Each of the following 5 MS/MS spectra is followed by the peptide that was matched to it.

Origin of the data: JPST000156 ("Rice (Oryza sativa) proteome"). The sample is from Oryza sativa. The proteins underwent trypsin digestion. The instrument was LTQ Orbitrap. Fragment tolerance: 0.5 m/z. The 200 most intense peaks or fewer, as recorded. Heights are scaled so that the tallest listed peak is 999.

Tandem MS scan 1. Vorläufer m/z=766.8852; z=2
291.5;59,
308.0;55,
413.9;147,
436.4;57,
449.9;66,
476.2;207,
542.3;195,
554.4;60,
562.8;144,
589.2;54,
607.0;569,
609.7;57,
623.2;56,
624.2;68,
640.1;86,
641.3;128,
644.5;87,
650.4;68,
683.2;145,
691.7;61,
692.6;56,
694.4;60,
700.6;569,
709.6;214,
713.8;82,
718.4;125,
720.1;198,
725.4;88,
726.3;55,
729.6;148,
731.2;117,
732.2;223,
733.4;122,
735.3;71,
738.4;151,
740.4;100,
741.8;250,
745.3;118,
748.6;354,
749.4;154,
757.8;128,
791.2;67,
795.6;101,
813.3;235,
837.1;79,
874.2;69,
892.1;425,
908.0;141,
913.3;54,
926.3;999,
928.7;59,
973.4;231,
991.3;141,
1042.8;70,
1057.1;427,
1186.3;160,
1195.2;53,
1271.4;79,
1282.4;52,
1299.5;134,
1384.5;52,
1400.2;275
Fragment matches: 476.2 (y4+) | 542.3 (b6+) | 589.2 (y5-H2O+) | 607.0 (y5+) | 623.2 (b7-H2O+) | 624.2 (b7-NH3+) | 641.3 (b7+) | 720.1 (y6+) | 757.8 (parent-H2O++) | 791.2 (y7+) | 813.3 (b9+) | 874.2 (y8-H2O+) | 892.1 (y8+) | 926.3 (b10+) | 973.4 (y9-H2O+) | 991.3 (y9+) | 1057.1 (b11+) | 1186.3 (b12+) | 1271.4 (a13+) | 1282.4 (b13-NH3+) | 1299.5 (b13+) | 1400.2 (b14+)
Likeliest peptide: AANGDIVTAIMELTN (almost certain)
Chemical formula: C64H109N17O24S | Calculated mass: 1531.7552 Da | Backbone bonds with an ion: 9 of 14 | Protein: Nascent polypeptide associated complex alpha chain (Os01g0938900, Q7F347) | Taxon: Oryza sativa

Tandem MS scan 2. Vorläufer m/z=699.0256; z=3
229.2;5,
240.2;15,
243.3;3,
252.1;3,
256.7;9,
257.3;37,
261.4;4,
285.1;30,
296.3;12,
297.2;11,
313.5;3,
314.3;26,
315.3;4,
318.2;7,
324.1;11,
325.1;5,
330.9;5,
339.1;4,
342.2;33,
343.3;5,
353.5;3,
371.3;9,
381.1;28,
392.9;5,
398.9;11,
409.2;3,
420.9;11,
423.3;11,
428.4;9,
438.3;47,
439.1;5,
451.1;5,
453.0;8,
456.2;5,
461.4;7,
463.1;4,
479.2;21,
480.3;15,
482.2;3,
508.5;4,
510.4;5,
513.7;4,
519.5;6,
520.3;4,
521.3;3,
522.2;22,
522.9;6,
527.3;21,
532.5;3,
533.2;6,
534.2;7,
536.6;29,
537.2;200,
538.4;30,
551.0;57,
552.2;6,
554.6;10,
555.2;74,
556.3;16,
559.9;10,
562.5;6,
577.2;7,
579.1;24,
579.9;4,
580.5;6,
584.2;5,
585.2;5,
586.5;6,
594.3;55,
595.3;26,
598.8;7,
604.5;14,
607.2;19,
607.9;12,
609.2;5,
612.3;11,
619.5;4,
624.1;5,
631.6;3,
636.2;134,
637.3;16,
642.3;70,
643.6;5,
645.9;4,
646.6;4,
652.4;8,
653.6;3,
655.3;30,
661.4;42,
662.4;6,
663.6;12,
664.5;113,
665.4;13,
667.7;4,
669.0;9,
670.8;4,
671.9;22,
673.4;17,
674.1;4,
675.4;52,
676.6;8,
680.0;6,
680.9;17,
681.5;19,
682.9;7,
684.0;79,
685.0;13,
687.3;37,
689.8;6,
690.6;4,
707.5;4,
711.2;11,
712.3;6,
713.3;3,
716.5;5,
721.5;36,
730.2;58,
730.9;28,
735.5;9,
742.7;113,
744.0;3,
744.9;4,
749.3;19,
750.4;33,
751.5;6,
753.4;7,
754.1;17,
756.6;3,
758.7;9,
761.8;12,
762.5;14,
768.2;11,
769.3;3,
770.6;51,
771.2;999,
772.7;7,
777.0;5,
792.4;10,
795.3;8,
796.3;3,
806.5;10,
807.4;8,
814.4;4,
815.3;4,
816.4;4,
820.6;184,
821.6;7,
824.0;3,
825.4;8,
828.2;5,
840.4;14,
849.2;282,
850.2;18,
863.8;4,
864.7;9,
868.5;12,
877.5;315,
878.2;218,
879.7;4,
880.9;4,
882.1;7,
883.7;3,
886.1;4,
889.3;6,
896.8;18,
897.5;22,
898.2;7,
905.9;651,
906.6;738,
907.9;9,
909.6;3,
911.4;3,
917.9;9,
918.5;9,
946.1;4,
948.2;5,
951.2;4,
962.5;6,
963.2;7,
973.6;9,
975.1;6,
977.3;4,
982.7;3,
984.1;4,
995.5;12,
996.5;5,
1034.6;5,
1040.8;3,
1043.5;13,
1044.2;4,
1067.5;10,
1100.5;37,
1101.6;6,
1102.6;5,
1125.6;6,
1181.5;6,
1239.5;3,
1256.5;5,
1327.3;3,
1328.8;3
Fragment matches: 285.1 (b4+) | 342.2 (b5+) | 381.1 (b6-H2O+) | 438.3 (b7-H2O+) | 439.1 (b7-H2O+ isotope) | 522.2 (y6+) | 537.2 (b8-H2O+) | 538.4 (b8-H2O+ isotope) | 551.0 (y14++) | 555.2 (b8+) | 556.3 (b8+ isotope) | 579.1 (y7+) | 594.3 (b9-H2O+) | 636.2 (y8+) | 637.3 (y8+ isotope) | 664.5 (y17++) | 671.9 (b19-H2O++) | 721.5 (b20-H2O++) | 730.2 (b20++) | 742.7 (y19++) | 771.2 (y20++) | 820.6 (y21++) | 849.2 (y22++ or y11+) | 877.5 (y23++) | 905.9 (y24++) | 1100.5 (y14+) | 1101.6 (y14+ isotope)
Likeliest peptide: GGGLGGGVGVGGGIGHGGGVGGGFGGGK (almost certain)
Chemical formula: C88H139N31O29 | Calculated mass: 2094.0355 Da | Backbone bonds with an ion: 10 of 27

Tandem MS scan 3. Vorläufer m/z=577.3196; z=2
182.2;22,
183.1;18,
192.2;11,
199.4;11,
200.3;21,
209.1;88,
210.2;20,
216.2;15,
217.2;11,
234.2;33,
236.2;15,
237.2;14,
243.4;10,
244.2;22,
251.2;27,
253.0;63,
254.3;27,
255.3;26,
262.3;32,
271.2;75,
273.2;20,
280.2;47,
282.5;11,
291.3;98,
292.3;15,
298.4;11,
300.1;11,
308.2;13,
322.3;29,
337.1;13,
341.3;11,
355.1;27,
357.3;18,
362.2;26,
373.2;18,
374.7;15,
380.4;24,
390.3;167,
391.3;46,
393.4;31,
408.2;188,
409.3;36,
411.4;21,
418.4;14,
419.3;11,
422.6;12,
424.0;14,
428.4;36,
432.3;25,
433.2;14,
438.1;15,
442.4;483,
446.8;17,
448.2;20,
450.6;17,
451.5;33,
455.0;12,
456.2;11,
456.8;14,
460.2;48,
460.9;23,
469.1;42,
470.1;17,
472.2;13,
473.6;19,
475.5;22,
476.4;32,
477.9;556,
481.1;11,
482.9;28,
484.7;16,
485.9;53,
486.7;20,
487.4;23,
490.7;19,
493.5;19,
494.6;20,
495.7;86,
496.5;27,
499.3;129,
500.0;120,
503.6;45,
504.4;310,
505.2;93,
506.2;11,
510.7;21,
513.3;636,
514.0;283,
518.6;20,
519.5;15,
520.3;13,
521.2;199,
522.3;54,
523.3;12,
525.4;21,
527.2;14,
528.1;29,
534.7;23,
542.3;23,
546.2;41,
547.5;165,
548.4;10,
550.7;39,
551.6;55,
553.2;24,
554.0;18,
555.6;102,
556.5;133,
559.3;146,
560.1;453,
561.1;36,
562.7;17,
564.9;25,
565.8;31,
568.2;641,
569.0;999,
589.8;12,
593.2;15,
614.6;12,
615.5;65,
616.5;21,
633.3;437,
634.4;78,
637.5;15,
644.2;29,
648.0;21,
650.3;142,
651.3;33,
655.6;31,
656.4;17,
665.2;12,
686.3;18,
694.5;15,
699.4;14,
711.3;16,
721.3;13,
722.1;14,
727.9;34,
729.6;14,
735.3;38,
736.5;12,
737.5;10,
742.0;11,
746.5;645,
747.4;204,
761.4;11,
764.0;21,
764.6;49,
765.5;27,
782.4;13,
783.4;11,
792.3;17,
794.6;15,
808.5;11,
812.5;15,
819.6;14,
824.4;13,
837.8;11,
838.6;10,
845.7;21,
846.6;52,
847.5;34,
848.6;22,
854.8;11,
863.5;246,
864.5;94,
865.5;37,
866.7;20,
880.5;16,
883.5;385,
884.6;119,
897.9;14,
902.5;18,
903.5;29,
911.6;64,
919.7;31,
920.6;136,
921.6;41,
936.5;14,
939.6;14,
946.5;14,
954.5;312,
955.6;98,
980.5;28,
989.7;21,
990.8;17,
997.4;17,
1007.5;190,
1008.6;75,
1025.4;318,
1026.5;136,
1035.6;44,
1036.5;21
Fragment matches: 234.2 (y2+) | 271.2 (b3+) | 291.3 (y3+) | 390.3 (y4+) | 408.2 (b4+) | 409.3 (b4+ isotope) | 442.4 (y8++) | 477.9 (y9++) | 504.4 (y5+) | 505.2 (y5+ isotope) | 513.3 (y10++) | 521.2 (b5+) | 522.3 (b5+ isotope) | 568.2 (parent-H2O++) | 633.3 (y6+) | 634.4 (y6+ isotope) | 650.3 (b6+) | 651.3 (b6+ isotope) | 746.5 (y7+) | 863.5 (b8+) | 864.5 (b8+ isotope) | 883.5 (y8+) | 884.6 (y8+ isotope) | 903.5 (b9-NH3+) | 920.6 (b9+) | 921.6 (b9+ isotope) | 954.5 (y9+) | 955.6 (y9+ isotope) | 1007.5 (b10+) | 1025.4 (y10+) | 1026.5 (y10+ isotope)
Likeliest peptide: KAAHLENVGSK (almost certain)
Chemical formula: C49H84N16O16 | Calculated mass: 1152.6251 Da | Backbone bonds with an ion: 10 of 10

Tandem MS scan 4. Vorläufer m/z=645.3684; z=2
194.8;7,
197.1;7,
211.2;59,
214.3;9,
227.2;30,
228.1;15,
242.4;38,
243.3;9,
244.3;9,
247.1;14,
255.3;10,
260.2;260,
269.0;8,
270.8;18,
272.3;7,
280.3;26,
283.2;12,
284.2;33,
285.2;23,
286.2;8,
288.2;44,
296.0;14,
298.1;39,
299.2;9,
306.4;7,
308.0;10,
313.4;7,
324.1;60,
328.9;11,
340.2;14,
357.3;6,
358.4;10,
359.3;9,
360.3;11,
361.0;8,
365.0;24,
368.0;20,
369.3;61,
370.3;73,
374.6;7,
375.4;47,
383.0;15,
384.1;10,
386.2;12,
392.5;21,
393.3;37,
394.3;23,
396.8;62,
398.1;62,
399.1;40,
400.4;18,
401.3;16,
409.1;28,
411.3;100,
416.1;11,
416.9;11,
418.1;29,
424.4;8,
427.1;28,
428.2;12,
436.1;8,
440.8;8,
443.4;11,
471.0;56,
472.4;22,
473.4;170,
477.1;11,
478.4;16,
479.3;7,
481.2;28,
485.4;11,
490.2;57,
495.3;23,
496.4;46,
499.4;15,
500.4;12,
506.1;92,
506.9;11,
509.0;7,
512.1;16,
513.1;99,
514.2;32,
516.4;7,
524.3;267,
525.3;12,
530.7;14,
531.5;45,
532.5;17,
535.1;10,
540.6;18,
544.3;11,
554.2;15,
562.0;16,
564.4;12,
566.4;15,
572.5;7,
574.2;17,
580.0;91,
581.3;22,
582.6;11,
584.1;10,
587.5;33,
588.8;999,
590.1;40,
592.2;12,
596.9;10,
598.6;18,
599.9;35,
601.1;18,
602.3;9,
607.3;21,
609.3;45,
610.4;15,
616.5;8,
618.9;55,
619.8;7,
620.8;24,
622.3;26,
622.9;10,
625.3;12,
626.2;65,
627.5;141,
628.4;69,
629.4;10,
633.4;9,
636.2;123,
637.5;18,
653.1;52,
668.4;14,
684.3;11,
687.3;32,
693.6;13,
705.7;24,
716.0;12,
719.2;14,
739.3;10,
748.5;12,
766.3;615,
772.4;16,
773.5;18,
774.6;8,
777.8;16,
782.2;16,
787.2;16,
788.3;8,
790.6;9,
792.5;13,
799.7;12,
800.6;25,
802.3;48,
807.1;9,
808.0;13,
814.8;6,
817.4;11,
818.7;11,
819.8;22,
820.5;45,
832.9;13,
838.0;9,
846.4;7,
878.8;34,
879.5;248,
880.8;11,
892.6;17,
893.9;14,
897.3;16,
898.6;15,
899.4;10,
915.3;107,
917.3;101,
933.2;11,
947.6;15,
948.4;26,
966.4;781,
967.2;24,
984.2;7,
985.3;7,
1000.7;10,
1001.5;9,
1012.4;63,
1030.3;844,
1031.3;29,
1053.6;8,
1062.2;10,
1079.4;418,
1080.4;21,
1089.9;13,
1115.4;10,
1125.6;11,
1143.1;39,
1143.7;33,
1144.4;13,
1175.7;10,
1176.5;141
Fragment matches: 211.2 (b2+) | 260.2 (y2+) | 324.1 (b3+) | 393.3 (b4-H2O+) | 411.3 (b4+) | 490.2 (y4+) | 506.1 (b5-H2O+) | 506.9 (b5-H2O+ isotope) | 524.3 (b5+) | 525.3 (b5+ isotope) | 588.8 (y10++) | 653.1 (y5+) | 766.3 (y6+) | 879.5 (y7+) | 915.3 (b8+) | 948.4 (y8-H2O+) | 966.4 (y8+) | 1012.4 (b9-H2O+) | 1030.3 (b9+) | 1031.3 (b9+ isotope) | 1079.4 (y9+) | 1080.4 (y9+ isotope) | 1143.7 (b10+) | 1176.5 (y10+)
Likeliest peptide: IPISLIYDDIK (almost certain)
Chemical formula: C61H100N12O18 | Calculated mass: 1288.7279 Da | Backbone bonds with an ion: 10 of 10

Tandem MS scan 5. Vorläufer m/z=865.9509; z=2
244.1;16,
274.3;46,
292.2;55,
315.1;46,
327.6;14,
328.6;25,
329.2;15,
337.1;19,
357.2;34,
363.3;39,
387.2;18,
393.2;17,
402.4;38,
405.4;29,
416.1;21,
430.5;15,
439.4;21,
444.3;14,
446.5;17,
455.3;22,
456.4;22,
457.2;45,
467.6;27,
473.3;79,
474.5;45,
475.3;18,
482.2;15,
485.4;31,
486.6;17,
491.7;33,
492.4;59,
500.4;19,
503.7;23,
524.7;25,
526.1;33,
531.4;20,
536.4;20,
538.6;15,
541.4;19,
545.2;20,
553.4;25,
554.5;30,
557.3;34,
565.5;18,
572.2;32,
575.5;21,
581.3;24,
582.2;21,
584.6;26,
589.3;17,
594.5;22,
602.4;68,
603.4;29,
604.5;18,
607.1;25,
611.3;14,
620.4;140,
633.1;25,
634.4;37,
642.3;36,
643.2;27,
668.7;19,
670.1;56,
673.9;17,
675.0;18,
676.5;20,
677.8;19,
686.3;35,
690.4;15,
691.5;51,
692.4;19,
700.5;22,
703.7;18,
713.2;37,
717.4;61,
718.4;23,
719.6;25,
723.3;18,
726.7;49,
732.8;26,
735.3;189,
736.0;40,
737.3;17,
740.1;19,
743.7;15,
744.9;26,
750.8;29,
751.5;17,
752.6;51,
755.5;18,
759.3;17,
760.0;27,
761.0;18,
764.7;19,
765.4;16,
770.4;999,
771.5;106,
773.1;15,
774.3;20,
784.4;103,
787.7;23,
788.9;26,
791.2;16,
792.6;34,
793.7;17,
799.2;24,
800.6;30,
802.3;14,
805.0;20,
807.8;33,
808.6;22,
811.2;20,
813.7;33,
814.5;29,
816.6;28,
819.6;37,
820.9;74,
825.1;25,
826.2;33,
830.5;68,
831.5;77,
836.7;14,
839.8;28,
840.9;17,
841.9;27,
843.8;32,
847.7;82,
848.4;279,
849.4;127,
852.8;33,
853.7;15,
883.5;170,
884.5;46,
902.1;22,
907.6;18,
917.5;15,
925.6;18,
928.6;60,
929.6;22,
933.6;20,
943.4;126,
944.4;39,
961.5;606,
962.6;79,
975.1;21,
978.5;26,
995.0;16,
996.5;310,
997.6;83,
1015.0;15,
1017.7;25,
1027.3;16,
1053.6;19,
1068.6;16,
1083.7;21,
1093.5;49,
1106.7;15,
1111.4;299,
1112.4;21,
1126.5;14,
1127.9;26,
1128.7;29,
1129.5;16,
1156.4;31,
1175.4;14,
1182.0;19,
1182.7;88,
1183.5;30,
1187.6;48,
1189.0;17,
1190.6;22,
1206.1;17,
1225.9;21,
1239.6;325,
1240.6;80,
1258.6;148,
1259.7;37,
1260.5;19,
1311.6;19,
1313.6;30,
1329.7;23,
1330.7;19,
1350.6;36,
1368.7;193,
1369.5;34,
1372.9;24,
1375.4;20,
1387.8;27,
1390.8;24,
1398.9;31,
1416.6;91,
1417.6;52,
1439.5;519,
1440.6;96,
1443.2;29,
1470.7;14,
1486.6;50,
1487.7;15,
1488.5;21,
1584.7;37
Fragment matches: 292.2 (b2+) | 315.1 (y3+) | 473.3 (y5+) | 620.4 (b6+ or y13++) | 735.3 (b7+) | 770.4 (y8+) | 771.5 (y8+ isotope) | 784.4 (y16++) | 848.4 (b8+) | 849.4 (b8+ isotope) | 883.5 (y9+) | 884.5 (y9+ isotope) | 943.4 (b9-H2O+) | 961.5 (b9+) | 962.6 (b9+ isotope) | 978.5 (y10-H2O+) | 996.5 (y10+) | 997.6 (y10+ isotope) | 1111.4 (y11+ or b11-H2O+) | 1182.7 (y12+) | 1239.6 (y13+) | 1258.6 (b12+) | 1259.7 (b12+ isotope) | 1329.7 (b13+) | 1330.7 (b13+ isotope) | 1368.7 (y14+) | 1369.5 (y14+ isotope) | 1416.6 (b14+) | 1417.6 (b14+ isotope) | 1439.5 (y15+) | 1440.6 (y15+ isotope) | 1584.7 (b16+)
Likeliest peptide: YKAEGADLLPAEASPAK (almost certain)
Chemical formula: C77H123N19O26 | Calculated mass: 1729.8887 Da | Backbone bonds with an ion: 12 of 16